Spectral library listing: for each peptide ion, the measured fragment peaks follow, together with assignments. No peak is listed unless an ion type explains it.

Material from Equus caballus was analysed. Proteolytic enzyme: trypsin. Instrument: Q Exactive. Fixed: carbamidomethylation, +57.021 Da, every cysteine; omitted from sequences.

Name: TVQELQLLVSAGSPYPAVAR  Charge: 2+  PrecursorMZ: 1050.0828
101.0715 32 immonium Q
173.1285 32 a2
175.1190 23 y1
246.1562 12 y2
258.1089 41 internal QE
329.1820 23 b3
371.1932 12 internal QEL
458.2252 35 b4
513.3153 32 y5
773.4299 34 y7
812.4515 13 b7
917.4815 67 y9
988.5198 34 y10
1075.5558 100 y11
1174.6257 71 y12
1287.7090 49 y13
1400.7894 27 y14
1401.7919 31 y14 isotope
1528.8455 27 y15
Confidence: 99%

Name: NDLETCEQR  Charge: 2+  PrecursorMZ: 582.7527
102.0555 12 immonium E
175.1193 29 y1
202.0826 47 a2
230.0774 100 b2
286.1511 7 y2-NH3
303.1777 45 y2
326.1353 8 b3-NH3
343.1614 27 b3
432.2196 13 y3
592.2516 34 y4
693.2986 100 y5
804.3301 27 y6-H2O
822.3415 96 y6
935.4274 30 y7
Confidence: 99%

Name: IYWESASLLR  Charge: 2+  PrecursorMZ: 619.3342
136.0759 94 immonium Y
159.0919 100 immonium W
175.1194 20 y1
249.1602 42 a2
277.1555 9 b2
316.1295 6 internal WE
488.3192 7 y4
559.3568 7 y5
646.3885 38 y6
775.4314 39 y7
961.5101 57 y8
1124.5732 9 y9
Confidence: 99%

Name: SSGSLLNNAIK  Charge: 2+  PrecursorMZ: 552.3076
129.1026 100 y1-H2O
130.0866 41 y1-NH3
145.0609 17 internal SG
147.0766 96 a2
147.1131 64 y1
157.0611 48 b2-H2O
175.0716 58 b2
214.0825 46 b3-H2O
229.0940 19 internal NN
232.0928 15 b3
240.1342 24 internal GSL-H2O
258.1454 17 internal GSL
260.1970 21 y2
300.1312 33 internal NNA
301.1145 26 b4-H2O
331.2340 14 y3
342.1779 14 internal LNN
413.2153 26 internal LNNA
445.2773 19 y4
559.3214 51 y5
672.4044 63 y6
785.4880 22 y7
929.5413 21 y9
Confidence: 99%